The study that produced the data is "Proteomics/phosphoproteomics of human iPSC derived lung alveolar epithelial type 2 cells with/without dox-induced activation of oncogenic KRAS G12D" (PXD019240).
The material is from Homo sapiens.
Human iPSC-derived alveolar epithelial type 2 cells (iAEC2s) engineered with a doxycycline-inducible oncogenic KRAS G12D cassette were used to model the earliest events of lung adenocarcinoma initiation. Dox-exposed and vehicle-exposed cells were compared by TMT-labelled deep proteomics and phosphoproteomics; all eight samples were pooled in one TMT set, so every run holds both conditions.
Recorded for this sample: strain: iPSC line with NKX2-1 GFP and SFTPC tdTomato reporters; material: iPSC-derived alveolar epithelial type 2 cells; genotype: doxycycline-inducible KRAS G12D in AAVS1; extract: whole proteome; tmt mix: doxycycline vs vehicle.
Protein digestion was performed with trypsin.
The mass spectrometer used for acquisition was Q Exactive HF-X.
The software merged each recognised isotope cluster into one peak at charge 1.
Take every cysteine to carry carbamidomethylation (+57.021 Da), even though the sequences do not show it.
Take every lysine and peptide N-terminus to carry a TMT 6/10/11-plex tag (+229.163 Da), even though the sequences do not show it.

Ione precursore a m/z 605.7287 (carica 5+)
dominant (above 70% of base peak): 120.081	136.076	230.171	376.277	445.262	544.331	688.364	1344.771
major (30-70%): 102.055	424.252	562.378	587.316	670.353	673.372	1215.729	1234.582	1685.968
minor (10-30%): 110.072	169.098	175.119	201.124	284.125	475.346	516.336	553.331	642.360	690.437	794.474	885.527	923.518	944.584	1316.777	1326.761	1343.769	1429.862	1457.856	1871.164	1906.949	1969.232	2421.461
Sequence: SQVEPADYKADEDPALFQSVK
Match probability: 0.90
Chemical formula: C127[13C]12H217N28[15N]3O43
Monoisotopic mass: 3023.6060 Da
Matched intensity: 47%
Measured neutral mass: 3023.607 Da
Peak annotations:
376.277 y1
475.346 y2
562.378 y3
690.437 y4
445.262 b2
544.331 b3
673.372 b4
1906.949 b13
516.336 a3
284.125 internal PAD
102.055 imm. E
120.081 imm. F
136.076 imm. Y
230.171 tag ion